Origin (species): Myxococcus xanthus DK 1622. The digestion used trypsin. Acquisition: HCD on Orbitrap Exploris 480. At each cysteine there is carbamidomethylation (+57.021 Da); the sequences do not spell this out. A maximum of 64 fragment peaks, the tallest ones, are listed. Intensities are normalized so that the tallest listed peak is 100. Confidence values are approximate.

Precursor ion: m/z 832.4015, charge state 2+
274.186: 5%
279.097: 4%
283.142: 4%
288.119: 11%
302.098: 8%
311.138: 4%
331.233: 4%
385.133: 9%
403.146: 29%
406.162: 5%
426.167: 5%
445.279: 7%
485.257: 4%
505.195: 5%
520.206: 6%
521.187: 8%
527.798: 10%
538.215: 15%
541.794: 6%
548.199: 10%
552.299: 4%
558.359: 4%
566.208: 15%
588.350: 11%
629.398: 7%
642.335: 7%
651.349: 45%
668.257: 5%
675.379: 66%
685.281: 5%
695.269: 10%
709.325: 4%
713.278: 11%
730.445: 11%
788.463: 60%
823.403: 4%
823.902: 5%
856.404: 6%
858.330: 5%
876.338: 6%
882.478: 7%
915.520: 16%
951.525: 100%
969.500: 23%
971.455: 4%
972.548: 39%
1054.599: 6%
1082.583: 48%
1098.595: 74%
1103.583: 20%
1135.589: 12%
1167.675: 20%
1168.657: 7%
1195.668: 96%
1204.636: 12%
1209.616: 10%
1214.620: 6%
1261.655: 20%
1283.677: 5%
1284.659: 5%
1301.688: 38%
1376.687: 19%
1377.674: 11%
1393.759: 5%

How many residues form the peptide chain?
Number of residues: 14.

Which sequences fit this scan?
1) TGEDYFYISSNLVR, probability 99%

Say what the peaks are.
274.186: y_2 | 279.097: DY internal | 283.142: YF-CO internal | 288.119: b_3 | 302.098: GED internal | 311.138: YF internal | 385.133: b_4-H2O | 403.146: b_4 | 426.167: DYF internal | 538.215: a_5 | 548.199: b_5-H2O | 566.208: b_5 | 588.350: y_5 | 675.379: y_6 | 685.281: a_6 | 695.269: b_6-H2O | 713.278: b_6 | 788.463: y_7 | 823.403: parent-H2O^2 | 823.902: parent-H2O^2 13C | 858.330: b_7-H2O | 876.338: b_7 | 951.525: y_8 | 1098.595: y_9 | 1261.655: y_10 | 1376.687: y_11

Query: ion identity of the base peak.
What appears at m/z 951.525 is y_8, namely the last 8 residues (YISSNLVR), charge 1+.